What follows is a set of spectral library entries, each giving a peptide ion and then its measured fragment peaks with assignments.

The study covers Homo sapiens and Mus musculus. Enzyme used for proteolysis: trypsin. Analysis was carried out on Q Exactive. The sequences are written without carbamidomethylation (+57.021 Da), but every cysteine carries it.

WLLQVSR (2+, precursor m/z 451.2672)
* pk 602.363 100 "y(5)"
* pk 159.092 70 "W immonium"
* pk 272.176 63 "a(2)"
* pk 120.081 61
* pk 715.443 58 "y(6)"
* pk 255.149 49
* pk 159.113 47
* pk 170.060 45
* pk 175.119 43 "y(1)"
* pk 129.103 43
* pk 136.076 34
* pk 110.072 28
* pk 489.280 26 "y(4)"
* pk 596.353 25
* pk 273.016 24
* pk 200.143 22
* pk 271.105 20
* pk 130.066 19
* pk 187.108 18
* pk 147.113 17
* pk 130.087 17
* pk 300.170 16 "b(2)"
* pk 199.180 16
* pk 132.081 15
* pk 102.055 14
* pk 141.102 14
* pk 262.151 9 "y(2)"
* pk 187.088 8
* pk 242.149 8
* pk 265.885 7
* pk 428.258 7
* pk 198.127 7
* pk 173.129 7
* pk 298.681 7
* pk 414.868 7
* pk 101.072 7 "Q immonium"
* pk 201.123 7
* pk 178.054 6
* pk 499.298 6
* pk 470.253 6
* pk 288.202 6
* pk 361.222 6 "y(3)"
* pk 104.053 6
* pk 226.120 5
* pk 283.143 5
* pk 157.134 5
* pk 207.113 5
* pk 215.141 5
* pk 160.044 5
* pk 158.092 5 "y(1)-NH3"
* pk 176.020 5
* pk 115.087 4
* pk 112.087 4 "R-NH3 immonium"
Match confidence: high

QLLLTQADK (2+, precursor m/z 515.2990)
* pk 562.279 100 "y(5)"
* pk 675.363 72 "y(6)"
* pk 788.447 72 "y(7)"
* pk 196.143 71
* pk 129.102 55 "y(1)-H2O"
* pk 214.153 52 "a(2)"
* pk 197.127 49 "internal LT-H2O"
* pk 506.291 48 "parent-H2O 2+"
* pk 224.138 47 "b(2)-H2O"
* pk 147.112 40 "y(1)"
* pk 333.174 34 "y(3)"
* pk 130.086 28 "y(1)-NH3"
* pk 136.075 28
* pk 337.221 23 "b(3)-H2O"
* pk 262.138 22 "y(2)"
* pk 199.179 19 "internal LL-CO"
* pk 461.234 19 "y(4)"
* pk 230.112 19 "internal TQ"
* pk 444.208 17 "y(4)-NH3"
* pk 215.137 17 "internal LT"
* pk 338.207 16 "b(3)-NH3"
* pk 242.148 15 "b(2)"
* pk 120.080 15
* pk 129.064 13
* pk 175.118 13
* pk 225.122 7 "b(2)-NH3"
* pk 227.174 7 "internal LL"
* pk 443.225 7 "y(4)-H2O"
* pk 301.149 7 "internal TQA"
* pk 310.210 6
* pk 544.273 6 "y(5)-H2O"
* pk 865.477 5 "b(8)-H2O"
* pk 244.163 5
* pk 657.356 5 "y(6)-H2O"
* pk 355.232 5 "b(3)"
* pk 416.174 5 "internal TQAD"
* pk 187.107 5
* pk 240.096 5
* pk 143.117 5
* pk 141.065 5
* pk 770.432 5 "y(7)-H2O"
* pk 315.126 5 "internal QAD"
* pk 169.132 5
* pk 482.306 4
* pk 373.173 4
* pk 185.091 4
* pk 422.307 4
* pk 554.257 4
* pk 439.229 4
* pk 450.306 4 "b(4)-H2O"
* pk 217.137 4
* pk 226.117 4
* pk 130.093 4
* pk 185.163 4
* pk 195.074 3
* pk 152.106 3
* pk 201.121 3
* pk 244.127 3 "y(2)-H2O"
* pk 171.111 3
* pk 183.112 3
* pk 159.111 3
* pk 159.076 3
* pk 187.143 3 "internal LT-CO"
* pk 155.080 3
Match confidence: high

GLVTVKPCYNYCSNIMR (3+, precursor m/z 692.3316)
* pk 136.075 100 "Y immonium"
* pk 129.102 77
* pk 210.025 65
* pk 143.118 57 "a(2)"
* pk 178.053 49
* pk 171.112 37 "b(2)"
* pk 1092.497 31
* pk 175.119 27 "y(1)"
* pk 181.096 24
* pk 292.128 24
* pk 1477.608 23 "y(11)"
* pk 780.344 22 "y(6)"
* pk 620.318 17 "y(5)"
* pk 120.081 16
* pk 201.122 15
* pk 929.438 13
* pk 943.413 13 "y(7)"
* pk 803.344 12 "y(12) 2+"
* pk 173.128 12
* pk 176.020 12
* pk 1479.584 12
* pk 983.593 11
* pk 160.042 11
* pk 147.112 11
* pk 739.805 10 "y(11) 2+ isotope"
* pk 858.394 10
* pk 739.298 10 "y(11) 2+"
* pk 1057.452 9 "y(8)"
* pk 630.284 9
* pk 212.040 8
* pk 130.065 8
* pk 101.071 8
* pk 159.091 8
* pk 228.170 8
* pk 745.310 7
* pk 183.112 7
* pk 102.055 7
* pk 270.182 7 "b(3)"
* pk 760.350 6
* pk 566.816 6
* pk 244.165 4
* pk 136.086 4
* pk 665.013 4
* pk 920.427 4
* pk 533.283 4 "y(4)"
* pk 275.100 4
* pk 366.144 4
* pk 663.291 4
* pk 903.907 4
* pk 212.021 3
* pk 306.159 3 "y(2)"
* pk 1220.490 3
* pk 262.055 3
* pk 501.243 3
* pk 353.217 3 "b(4)-H2O"
* pk 1461.564 3
* pk 794.839 3 "y(12)-NH3 2+"
* pk 982.596 3
* pk 904.453 3
* pk 123.988 3
* pk 274.188 3
* pk 199.180 3
* pk 462.254 3
* pk 187.144 3
Match confidence: high

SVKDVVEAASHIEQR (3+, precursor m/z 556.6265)
* pk 289.160 100
* pk 129.102 81
* pk 643.386 61
* pk 136.074 39
* pk 120.080 39
* pk 175.117 36 "y(1)"
* pk 244.091 33
* pk 530.303 32
* pk 159.111 31 "a(2)"
* pk 240.132 30
* pk 187.106 30 "b(2)"
* pk 756.469 29
* pk 597.310 29
* pk 147.111 24
* pk 545.307 22 "y(4)"
* pk 143.117 21
* pk 494.591 13 "y(13) 3+"
* pk 698.383 13
* pk 303.175 13 "y(2)"
* pk 199.179 12
* pk 769.395 12 "y(6)"
* pk 456.239 12 "y(8) 2+"
* pk 840.427 12 "y(7)"
* pk 311.171 12
* pk 719.342 11
* pk 677.334 10 "y(12) 2+"
* pk 201.122 10
* pk 357.176 10
* pk 262.150 10
* pk 634.388 10
* pk 520.750 10 "y(9) 2+"
* pk 752.380 10
* pk 1040.486 9 "y(9)"
* pk 516.315 9
* pk 488.251 9
* pk 432.217 9 "y(3)"
* pk 911.452 9 "y(8)"
* pk 682.359 8 "y(5)"
* pk 226.117 8
* pk 605.795 8
* pk 200.137 8
* pk 686.359 8
* pk 244.165 8
* pk 343.197 8 "internal VKD"
* pk 185.163 8
* pk 536.281 8
* pk 316.131 8
* pk 197.127 7
* pk 229.116 7
* pk 279.063 7
* pk 187.143 6
* pk 229.151 6
* pk 173.127 6
* pk 185.091 6
* pk 130.085 6
* pk 215.138 6
* pk 251.067 6
* pk 226.079 5
* pk 183.112 5
* pk 155.080 5
* pk 129.066 5
* pk 141.064 4
* pk 120.086 4
Match confidence: high

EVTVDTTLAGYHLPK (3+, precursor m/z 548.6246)
* pk 201.122 100 "a(2)"
* pk 173.127 84
* pk 183.112 67
* pk 187.143 56
* pk 785.425 55 "y(7)"
* pk 244.164 49 "y(2)"
* pk 542.268 48
* pk 300.117 45 "internal DTT-H2O"
* pk 714.393 43 "y(6)"
* pk 136.075 41 "Y immonium"
* pk 129.102 38 "y(1)-H2O"
* pk 120.080 34
* pk 898.511 32 "y(8)"
* pk 312.154 32 "b(3)-H2O"
* pk 358.149 29 "internal GYH"
* pk 147.112 28 "y(1)"
* pk 471.235 27 "internal GYHL"
* pk 211.106 23 "b(2)-H2O"
* pk 185.163 22
* pk 175.117 21
* pk 365.217 20
* pk 514.273 18
* pk 282.107 18
* pk 393.214 17 "y(7) 2+"
* pk 316.148 16 "internal TVD"
* pk 294.144 15
* pk 130.085 9 "y(1)-NH3"
* pk 655.353 9
* pk 199.070 8
* pk 159.090 8
* pk 999.557 8 "y(9)"
* pk 217.080 8
* pk 413.201 8
* pk 203.083 8
* pk 301.125 8
* pk 144.047 8
* pk 972.479 7
* pk 1215.649 7
* pk 566.257 7
* pk 357.249 7 "y(3)"
* pk 816.487 7
* pk 226.153 7 "y(2)-H2O"
* pk 213.157 7
* pk 215.137 7
* pk 318.129 7 "internal DTT"
* pk 859.392 7
* pk 229.117 6 "b(2)"
* pk 604.344 6
* pk 885.501 6
* pk 298.140 6 "internal TVD-H2O"
* pk 687.445 6
* pk 608.324 6 "y(11) 2+"
* pk 449.760 6 "y(8) 2+"
* pk 500.351 6
* pk 185.091 6
* pk 178.052 6
* pk 627.359 6
* pk 197.127 5
* pk 429.186 5 "internal AGYH"
* pk 138.090 5
* pk 130.064 5
* pk 279.078 5
* pk 450.248 5
* pk 443.240 5
Match confidence: high